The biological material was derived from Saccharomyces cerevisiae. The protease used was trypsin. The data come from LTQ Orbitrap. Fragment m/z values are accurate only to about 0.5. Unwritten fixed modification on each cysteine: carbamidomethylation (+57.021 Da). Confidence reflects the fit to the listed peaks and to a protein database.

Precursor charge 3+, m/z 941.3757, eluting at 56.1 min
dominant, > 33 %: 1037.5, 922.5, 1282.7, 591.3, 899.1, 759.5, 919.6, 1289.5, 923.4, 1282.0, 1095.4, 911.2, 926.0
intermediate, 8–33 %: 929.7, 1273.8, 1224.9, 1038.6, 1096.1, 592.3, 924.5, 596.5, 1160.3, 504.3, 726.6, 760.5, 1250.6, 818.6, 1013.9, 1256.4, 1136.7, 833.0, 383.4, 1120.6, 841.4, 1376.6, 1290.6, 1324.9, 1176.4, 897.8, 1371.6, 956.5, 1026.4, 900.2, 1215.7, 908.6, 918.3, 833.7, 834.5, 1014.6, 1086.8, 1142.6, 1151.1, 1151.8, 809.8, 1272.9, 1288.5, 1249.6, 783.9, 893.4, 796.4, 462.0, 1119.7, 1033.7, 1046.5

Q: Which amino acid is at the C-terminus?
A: Arginine, written R.

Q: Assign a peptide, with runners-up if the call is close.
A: MKDEEYDDDDDNSNVDYYNVAHR
Reliability: secure
Other possibilities: none in contention

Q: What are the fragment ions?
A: y(8) 1037.5 | y(7) 922.5 | y(15)++ 899.1 | y(6) 759.5 | y(7) iso1 923.4 | y(21)++ 1282.0 | y(18)++ 1095.4 | b(7) 911.2 | y(20)++ 1224.9 | y(8) iso1 1038.6 | y(5) 596.5 | y(19)++ 1160.3 | b(4) 504.3 | y(12)++ 726.6 | y(6) iso1 760.5 | y(10) 1250.6 | y(17)++ 1013.9 | b(10) or b(21)++ 1256.4 | y(9) 1136.7 | y(3) 383.4 | y(14)++ 841.4 | b(22)++ 1324.9 | b(11) 1371.6 | y(16)++ 956.5 | b(8) 1026.4 | y(13)++ 783.9 | b(15)++ or b(7)-H2O 893.4 | b(6) 796.4 | y(7)++ 462.0

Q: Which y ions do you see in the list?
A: y3, y5, y6, y7, y8, y9, y10, y12, y13, y14, y15, y16, y17, y18, y19, y20 and y21.

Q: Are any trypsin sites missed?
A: Missed cleavage count: 1; located after K2.